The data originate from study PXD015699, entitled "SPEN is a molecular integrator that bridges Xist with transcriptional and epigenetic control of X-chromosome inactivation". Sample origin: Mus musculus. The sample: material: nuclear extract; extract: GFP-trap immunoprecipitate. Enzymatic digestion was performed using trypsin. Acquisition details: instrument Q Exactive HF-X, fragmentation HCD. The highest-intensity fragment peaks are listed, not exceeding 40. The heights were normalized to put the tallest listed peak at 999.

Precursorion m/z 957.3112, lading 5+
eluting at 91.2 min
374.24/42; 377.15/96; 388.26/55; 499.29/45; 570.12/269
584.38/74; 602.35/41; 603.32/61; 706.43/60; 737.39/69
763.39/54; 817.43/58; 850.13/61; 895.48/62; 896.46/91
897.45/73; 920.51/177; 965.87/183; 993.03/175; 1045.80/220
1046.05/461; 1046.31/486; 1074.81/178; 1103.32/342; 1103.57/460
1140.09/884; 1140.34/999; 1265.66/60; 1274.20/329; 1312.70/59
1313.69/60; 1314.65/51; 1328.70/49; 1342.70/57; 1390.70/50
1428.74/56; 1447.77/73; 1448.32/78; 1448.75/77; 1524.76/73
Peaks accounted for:
m/z 388.26: y3
m/z 584.38: y5
m/z 706.43: y12^2
m/z 1274.20: y22^2
m/z 895.48: y23^3
m/z 1447.77: y25^2
m/z 374.24: b3
m/z 603.32: b5
m/z 1312.70: b11
m/z 499.29: y9-17^2
m/z 1265.66: y22-17^2
m/z 1313.69: b11 M+1
Putative IDs:
  LLFNDPDLREVWLNYPLHPLQLQEPNTDRQLIETSPVLQK	weak